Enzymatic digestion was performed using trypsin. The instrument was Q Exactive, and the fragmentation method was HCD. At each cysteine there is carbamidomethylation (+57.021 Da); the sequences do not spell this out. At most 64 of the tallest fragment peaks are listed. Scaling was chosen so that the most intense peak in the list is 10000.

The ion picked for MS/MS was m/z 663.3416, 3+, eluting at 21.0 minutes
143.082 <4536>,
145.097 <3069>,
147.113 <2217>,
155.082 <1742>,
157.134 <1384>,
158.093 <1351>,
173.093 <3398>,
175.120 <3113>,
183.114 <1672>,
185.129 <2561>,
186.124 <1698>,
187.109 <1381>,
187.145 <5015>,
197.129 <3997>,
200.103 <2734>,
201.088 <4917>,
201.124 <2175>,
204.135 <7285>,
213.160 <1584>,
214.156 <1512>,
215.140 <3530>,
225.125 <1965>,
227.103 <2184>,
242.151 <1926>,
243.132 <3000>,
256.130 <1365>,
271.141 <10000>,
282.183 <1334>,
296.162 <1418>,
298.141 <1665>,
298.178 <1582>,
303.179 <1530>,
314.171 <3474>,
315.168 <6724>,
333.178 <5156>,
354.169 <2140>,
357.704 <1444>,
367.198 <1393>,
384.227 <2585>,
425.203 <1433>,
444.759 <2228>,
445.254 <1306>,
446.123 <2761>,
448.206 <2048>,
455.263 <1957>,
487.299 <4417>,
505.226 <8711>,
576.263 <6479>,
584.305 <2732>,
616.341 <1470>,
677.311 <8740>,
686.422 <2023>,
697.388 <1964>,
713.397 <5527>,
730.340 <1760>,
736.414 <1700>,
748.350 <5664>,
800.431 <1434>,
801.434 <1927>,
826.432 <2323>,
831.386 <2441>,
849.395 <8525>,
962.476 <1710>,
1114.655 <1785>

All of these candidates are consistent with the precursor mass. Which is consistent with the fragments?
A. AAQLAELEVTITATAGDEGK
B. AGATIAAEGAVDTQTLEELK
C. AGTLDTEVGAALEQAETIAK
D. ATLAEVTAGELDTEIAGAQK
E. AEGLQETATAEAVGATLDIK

A, i.e. AAQLAELEVTITATAGDEGK.

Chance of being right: 0.99
Assignments:
- 143.082: b2
- 145.097: internal TA-CO
- 147.113: y1
- 155.082: internal TA-H2O
- 157.134: internal LA-CO
- 173.093: internal TA
- 183.114: internal VT-H2O
- 185.129: internal LA
- 186.124: y2-H2O
- 187.109: y2-NH3
- 187.145: internal TI-CO
- 197.129: internal TI-H2O
- 200.103: internal AQ
- 201.088: internal AE
- 201.124: internal VT
- 204.135: y2
- 214.156: internal QL-CO
- 215.140: internal TI
- 242.151: internal QL
- 271.141: b3
- 296.162: internal LAE-H2O
- 314.171: internal LAE
- 315.168: y3-H2O
- 333.178: y3
- 367.198: b4-NH3
- 384.227: b4
- 425.203: y9++
- 448.206: y4
- 455.263: b5
- 505.226: y5
- 576.263: y6
- 584.305: b6
- 677.311: y7
- 697.388: b7
- 730.340: y8-H2O
- 748.350: y8
- 826.432: b8
- 831.386: y9-H2O
- 849.395: y9
- 962.476: y10